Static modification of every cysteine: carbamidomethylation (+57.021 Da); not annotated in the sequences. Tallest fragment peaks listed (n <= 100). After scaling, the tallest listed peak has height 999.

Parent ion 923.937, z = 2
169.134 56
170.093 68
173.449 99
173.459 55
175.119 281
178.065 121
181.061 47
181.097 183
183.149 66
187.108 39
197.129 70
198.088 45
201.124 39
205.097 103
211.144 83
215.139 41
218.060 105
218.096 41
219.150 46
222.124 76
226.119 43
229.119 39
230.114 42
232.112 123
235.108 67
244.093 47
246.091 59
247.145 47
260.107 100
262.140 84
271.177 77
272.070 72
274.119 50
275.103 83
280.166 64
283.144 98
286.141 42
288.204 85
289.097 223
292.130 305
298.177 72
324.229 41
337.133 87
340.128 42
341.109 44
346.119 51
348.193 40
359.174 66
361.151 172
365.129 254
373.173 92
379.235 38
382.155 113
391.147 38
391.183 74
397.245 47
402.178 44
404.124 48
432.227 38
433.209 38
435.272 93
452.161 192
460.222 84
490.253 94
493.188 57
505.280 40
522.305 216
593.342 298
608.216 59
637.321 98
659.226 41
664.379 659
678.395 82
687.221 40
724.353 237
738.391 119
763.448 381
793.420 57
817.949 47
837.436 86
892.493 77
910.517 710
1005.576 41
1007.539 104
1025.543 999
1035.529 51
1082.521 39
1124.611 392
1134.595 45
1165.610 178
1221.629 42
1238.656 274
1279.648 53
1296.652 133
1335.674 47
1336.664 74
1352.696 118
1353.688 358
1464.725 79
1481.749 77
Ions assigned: y2 (262.140) | y3 (391.183) | y4 (490.253) | y5 (637.321) | y6 (724.353) | y7 (837.436) | y9 (1007.539) | y11 (1165.610) | y12 (1296.652) | b2 (292.130) | b3 (452.161) | y3-H2O (373.173) | b2-H2O (274.119) | b2-NH3 (275.103)
Proposed peptide: YQCVMGTGLISFVEDK (near certain, 99%)
Elemental formula: C81H127N19O26S2; Backbone bonds with an ion: 11 of 15; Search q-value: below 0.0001; Measured neutral mass: 1845.859 Da; Residues whose order the peaks leave open: Y1-Q2, G6-T7, G8-L9, D15-K16

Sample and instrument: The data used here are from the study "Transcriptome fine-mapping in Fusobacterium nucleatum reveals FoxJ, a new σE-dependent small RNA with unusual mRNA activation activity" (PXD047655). Source species: Fusobacterium nucleatum subsp. nucleatum ATCC 23726. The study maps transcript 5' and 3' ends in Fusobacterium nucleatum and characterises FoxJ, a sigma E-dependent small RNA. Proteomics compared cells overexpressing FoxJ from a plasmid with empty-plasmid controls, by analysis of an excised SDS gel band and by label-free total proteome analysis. Conditions of this sample: strain: ATCC 23726; material: cells; genome: NZ_CP028109.1. The proteins had been digested by trypsin. MS2 spectra: HCD, acquired on Orbitrap Fusion.